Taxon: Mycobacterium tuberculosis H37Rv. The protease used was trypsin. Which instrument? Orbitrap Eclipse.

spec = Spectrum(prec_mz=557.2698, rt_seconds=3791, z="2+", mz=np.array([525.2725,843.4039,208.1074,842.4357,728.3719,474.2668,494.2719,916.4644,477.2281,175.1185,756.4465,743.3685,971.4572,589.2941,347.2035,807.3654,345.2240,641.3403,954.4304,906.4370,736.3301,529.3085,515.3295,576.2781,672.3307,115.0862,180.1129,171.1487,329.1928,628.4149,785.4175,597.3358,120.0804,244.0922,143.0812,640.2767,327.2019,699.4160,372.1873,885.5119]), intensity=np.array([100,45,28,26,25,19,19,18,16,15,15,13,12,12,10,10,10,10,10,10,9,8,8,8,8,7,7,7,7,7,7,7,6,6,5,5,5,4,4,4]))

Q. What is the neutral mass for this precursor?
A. First m/z − 1.00728, then × 2: 1112.525 Da.

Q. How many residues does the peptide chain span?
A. Its length is 10 residues.

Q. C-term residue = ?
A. It is arginine (R).

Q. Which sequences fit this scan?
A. AAQDSFFTAR 0.99

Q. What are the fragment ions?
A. y1 +R 175.1185 | y3 +TA 347.2035 | y4 +F 494.2719 | y5 +F 641.3403 | y6 +S 728.3719 | y7 +D 843.4039 | y8 +Q 971.4572 | b2 +AA 143.0812 | y3-H2O 329.1928 | y8-NH3 954.4304 | y8-H2O 2+ 477.2281 | a2 115.0862 | imm. F 120.0804

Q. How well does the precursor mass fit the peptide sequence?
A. Theory gives m/z 557.2698; the error is then 0.0 ppm.

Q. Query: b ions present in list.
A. b2.

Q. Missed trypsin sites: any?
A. Zero.

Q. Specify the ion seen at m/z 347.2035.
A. The peak at m/z 347.2035 belongs to y3, i.e. the last 3 residues (TAR), charge 1+.